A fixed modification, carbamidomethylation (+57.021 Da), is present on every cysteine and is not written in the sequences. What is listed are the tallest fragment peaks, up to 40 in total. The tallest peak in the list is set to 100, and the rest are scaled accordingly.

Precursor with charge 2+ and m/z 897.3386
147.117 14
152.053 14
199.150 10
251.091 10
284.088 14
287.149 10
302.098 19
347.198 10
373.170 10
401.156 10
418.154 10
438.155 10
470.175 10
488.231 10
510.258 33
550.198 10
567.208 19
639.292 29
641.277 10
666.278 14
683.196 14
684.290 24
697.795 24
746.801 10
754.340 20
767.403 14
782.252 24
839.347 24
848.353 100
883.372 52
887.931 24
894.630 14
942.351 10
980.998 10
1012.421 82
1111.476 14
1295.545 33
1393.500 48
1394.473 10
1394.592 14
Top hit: DGEVS[Phospho]DVEEDEYEAK (prob. 99%)
Mods: phosphorylation on S5
Chemical formula: C70H105N16O37P
Monoisotopic mass: 1792.6564 Da
Error: +3.5 ppm
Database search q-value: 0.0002
Residues the ladder does not order: D1-E3, S5-D6, E13-K15
Ion assignments: b3-H2O = 284.088, b3 = 302.098, y3 = 347.198, y4 = 510.258, y5 = 639.292, b6 = 683.196, b7-H3PO4 = 684.290, y12-H3PO4++ = 697.795, y12++ = 746.801, y6 = 754.340, b7 = 782.252, precursor-H3PO4++ = 848.353, y7 = 883.372, b9-H3PO4 = 942.351, y8 = 1012.421, y9 = 1111.476, y11-H3PO4 = 1295.545, y11 = 1393.500, y12-H3PO4 = 1394.592

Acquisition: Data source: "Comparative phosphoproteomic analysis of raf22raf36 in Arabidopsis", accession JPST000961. Organism(s): Arabidopsis thaliana. The study examines how the Raf-like kinases Raf36 and Raf22, which act downstream of SnRK2 kinases, shape abscisic acid (ABA) signalling in Arabidopsis. Phosphoproteomes of wild-type and raf22raf36-1 double mutant plants were compared to find proteins phosphorylated downstream of these kinases. For digestion, trypsin was used. Measured on TripleTOF 5600.